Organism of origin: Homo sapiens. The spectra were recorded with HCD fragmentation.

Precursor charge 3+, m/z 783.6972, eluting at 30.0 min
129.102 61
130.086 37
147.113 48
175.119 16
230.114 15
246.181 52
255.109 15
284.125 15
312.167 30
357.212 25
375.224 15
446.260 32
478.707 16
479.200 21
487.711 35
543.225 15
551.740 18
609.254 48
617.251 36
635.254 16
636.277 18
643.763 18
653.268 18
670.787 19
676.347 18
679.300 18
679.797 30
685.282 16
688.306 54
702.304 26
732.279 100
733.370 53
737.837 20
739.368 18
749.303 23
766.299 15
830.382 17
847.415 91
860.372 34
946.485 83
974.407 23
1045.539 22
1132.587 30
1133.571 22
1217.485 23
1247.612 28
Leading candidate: TDREDDKNQDSVVNGTEAEVK [0.99]
PTMs: none
Chemical formula: C93H153N29O42
Calculated monoisotopic mass: 2348.0728 Da
Precursor error: -1.3 ppm
Species: Homo sapiens
Order not fixed by the main ion series: T1-D5, S11-V12, T16-E17
Assigned peaks: y1-H2O 129.102, y1-NH3 130.086, y1 147.113, y2 246.181, y3-H2O 357.212, y3 375.224, y4 446.260, b8-H2O^2 478.707, b8-NH3^2 479.200, b8^2 487.711, b9-NH3^2 543.225, b9^2 551.740, b10^2 609.254, b5 617.251, b11-H2O^2 643.763, y6 676.347, b12^2 702.304, b6 732.279, y7 733.370, y8-NH3 830.382, y8 847.415, b7 860.372, y9 946.485, b8 974.407, y11 1132.587, y12 1247.612